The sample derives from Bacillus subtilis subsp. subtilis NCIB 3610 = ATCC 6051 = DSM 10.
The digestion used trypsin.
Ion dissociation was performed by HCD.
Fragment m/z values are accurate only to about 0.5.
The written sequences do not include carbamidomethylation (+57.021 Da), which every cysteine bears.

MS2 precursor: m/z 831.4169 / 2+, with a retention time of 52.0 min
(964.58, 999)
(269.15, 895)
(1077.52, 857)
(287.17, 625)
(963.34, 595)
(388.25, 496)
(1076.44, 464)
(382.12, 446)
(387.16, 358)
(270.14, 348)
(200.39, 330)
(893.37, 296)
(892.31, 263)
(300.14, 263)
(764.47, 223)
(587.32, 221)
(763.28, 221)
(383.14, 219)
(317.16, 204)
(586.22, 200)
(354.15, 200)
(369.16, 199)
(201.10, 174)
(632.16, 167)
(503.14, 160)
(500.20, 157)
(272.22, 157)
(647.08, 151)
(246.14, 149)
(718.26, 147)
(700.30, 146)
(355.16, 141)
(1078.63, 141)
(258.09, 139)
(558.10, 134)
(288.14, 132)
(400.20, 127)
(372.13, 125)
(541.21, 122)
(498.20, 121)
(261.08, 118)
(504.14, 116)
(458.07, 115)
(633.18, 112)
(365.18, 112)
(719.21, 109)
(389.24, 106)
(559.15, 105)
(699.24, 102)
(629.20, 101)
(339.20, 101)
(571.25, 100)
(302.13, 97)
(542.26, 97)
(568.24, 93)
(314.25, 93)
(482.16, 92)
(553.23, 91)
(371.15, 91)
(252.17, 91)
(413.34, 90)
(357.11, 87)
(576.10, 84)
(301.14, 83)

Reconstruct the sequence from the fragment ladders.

Precursor record: m/z 831.4169 | charge 2+ | neutral mass 1660.819 Da.

y series, C-terminal end first, starting from the mass of water plus a proton (19.018):
y2 246.14: +227.12 = a gap that could be A + R, or K/Q + V, or L/I + N
y3 317.16: +71.02 = A
y4 388.25: +71.09 = A
y5 503.14: +114.89 = D
y6 632.16: +129.02 = E
y7 763.28: +131.12 = M
y8 892.31: +129.03 = E
y9 963.34: +71.03 = A
y10 1076.44: +113.10 = L/I
Final y -> MH+: 585.39 = a stretch that the mass alone does not identify

Here is the b series, read from the N-terminus and starting from a proton (1.007):
b? 287.17: +286.16 = a stretch that the mass alone does not identify
b? 400.20: +113.03 = L/I
b? 586.22: +186.02 = W
b? 699.24: +113.02 = L/I

Sequence with mass gaps: (286.16 Da)LWLAEMEDAA(227.12 Da). Read L as L or I.

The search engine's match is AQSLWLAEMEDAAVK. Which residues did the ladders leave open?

- AQS: calculated 286.128, observed 286.16
- VK: calculated 227.163, observed 227.12
The whole peptide comes to 1660.813 Da, against 1660.819 measured.

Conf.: 0.99
Annotated peaks: y2 (246.14) | b3 (287.17) | y3-NH3 (300.14) | y3 (317.16) | y4-NH3 (371.15) | a4 (372.13) | b4-H2O or y7²⁺ (382.12) | y4 (388.25) | y4+i (389.24) | b4 (400.20) | y9²⁺ (482.16) | y5 (503.14) | b5-H2O (568.24) | b5 (586.22) | y6 (632.16) | b6 (699.24) | y7 (763.28) | y8 (892.31) | y9 (963.34) | y10 (1076.44)